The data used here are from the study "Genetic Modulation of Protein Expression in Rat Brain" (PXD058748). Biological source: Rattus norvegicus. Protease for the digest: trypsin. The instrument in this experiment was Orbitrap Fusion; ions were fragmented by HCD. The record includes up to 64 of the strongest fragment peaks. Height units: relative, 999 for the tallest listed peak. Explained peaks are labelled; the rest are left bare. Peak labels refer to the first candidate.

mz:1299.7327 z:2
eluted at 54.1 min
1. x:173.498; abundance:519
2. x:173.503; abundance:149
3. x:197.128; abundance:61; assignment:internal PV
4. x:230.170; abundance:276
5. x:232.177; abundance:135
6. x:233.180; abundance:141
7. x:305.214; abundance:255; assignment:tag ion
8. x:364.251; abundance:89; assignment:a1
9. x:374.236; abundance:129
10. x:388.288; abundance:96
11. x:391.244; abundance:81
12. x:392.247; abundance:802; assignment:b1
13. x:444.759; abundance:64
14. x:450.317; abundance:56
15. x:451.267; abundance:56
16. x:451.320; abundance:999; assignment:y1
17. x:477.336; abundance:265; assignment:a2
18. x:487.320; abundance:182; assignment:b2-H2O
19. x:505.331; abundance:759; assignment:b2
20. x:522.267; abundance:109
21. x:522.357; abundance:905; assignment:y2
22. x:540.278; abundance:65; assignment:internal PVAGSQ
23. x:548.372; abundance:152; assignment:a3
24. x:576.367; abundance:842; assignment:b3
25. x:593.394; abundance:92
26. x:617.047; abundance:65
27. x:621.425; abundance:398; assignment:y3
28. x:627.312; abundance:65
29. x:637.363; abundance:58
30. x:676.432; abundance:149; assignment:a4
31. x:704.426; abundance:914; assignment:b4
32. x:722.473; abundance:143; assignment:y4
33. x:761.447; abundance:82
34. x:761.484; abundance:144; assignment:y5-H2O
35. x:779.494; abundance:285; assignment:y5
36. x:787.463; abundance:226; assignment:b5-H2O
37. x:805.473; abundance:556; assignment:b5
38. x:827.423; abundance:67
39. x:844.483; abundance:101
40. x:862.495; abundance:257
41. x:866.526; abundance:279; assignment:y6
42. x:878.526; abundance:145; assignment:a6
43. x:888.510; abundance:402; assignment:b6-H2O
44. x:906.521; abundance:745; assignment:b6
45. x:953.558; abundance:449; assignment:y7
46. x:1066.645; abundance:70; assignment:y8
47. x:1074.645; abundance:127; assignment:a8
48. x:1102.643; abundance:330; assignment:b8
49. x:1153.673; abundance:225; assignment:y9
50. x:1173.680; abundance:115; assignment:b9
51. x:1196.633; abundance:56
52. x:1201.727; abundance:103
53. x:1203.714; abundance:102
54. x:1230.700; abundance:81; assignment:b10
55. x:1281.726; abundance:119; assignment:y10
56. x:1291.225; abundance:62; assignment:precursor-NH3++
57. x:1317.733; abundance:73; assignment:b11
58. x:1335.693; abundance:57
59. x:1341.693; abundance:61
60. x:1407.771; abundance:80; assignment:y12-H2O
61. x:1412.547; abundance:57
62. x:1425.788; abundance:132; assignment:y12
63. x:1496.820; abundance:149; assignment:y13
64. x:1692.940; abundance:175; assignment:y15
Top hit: [TMTpro]-SIAQTTPVAGSQSLSSGTVAK[TMTpro], confident, 99%
Mods: a TMTpro tag on the N-terminus and a TMTpro tag on K21 | Molecular formula: C99[13C]14H194N26[15N]4O38 | Theoretical neutral mass: 2597.4521 Da | Precursor mass error: -0.5 ppm | Explained intensity: 80% | Bonds covered: 19 of 20 | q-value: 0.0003 | Precursor neutral mass: 2597.451 Da | Stretches of unproven order: P7-V8